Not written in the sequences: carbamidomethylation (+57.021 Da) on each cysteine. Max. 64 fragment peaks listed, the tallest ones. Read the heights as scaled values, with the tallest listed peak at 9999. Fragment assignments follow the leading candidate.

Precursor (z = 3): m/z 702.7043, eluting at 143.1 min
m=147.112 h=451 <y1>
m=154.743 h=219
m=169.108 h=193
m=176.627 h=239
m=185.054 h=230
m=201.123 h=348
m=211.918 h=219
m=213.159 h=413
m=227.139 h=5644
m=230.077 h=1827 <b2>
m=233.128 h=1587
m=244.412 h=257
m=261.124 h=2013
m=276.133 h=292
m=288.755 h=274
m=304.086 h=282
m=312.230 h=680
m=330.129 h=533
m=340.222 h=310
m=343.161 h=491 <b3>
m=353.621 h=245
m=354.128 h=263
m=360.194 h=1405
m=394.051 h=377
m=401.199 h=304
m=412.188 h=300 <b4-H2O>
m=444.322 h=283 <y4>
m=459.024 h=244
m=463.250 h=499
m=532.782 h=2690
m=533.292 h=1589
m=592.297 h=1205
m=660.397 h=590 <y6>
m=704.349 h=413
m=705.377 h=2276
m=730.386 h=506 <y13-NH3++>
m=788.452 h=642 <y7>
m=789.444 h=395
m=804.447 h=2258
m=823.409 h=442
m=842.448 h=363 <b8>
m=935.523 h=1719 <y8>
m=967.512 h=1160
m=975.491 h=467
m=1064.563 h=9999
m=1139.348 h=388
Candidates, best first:
1. DNLSSILVDDVFQTDLAIK - 90%
Mods: none | Calculated mass: 2105.0892 Da | Cleavages seen: 8 of 18

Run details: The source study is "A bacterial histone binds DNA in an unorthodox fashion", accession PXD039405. Sample conditions: organism: Bdellovibrio bacteriovorus; material: cells; extract: whole cell extract; method: Q Exactive, HCD, 120 min gradient. Proteins were subjected to digestion with trypsin. Fragmentation: HCD.